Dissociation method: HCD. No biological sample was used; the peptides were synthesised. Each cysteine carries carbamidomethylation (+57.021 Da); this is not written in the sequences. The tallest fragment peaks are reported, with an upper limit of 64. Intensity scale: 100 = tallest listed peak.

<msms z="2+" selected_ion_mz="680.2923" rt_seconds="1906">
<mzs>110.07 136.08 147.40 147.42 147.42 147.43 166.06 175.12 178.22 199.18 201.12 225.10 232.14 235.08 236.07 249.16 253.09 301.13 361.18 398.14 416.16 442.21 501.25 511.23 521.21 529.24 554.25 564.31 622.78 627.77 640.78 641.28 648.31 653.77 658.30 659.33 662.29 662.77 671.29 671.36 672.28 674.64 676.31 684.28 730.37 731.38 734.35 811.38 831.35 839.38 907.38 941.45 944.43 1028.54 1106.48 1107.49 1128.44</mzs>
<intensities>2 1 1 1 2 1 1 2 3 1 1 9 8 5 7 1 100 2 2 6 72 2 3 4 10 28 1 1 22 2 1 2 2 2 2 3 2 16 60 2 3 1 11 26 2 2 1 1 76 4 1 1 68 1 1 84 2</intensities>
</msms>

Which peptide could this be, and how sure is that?
DHYIFYCEGR (99%)

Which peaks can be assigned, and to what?
mz,ion
110.07,imm(H)
136.08,imm(Y)
175.12,y1
225.10,a2
232.14,y2
235.08,b2-H2O
253.09,b2
301.13,int(HY)
361.18,y3
398.14,b3-H2O
416.16,b3
501.25,a4
511.23,b4-H2O
521.21,y4
529.24,b4
554.25,y8²⁺
622.78,y9²⁺
648.31,a5
658.30,b5-H2O
671.29,prec-H2O²⁺
676.31,b5
684.28,y5
811.38,a6
831.35,y6
839.38,b6
944.43,y7
1107.49,y8
1128.44,b8

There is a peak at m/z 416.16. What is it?
Assignment for m/z 416.16: b3, i.e. the first 3 residues (DHY), charge 1+.

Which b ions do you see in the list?
b2, b3, b4, b5, b6 and b8.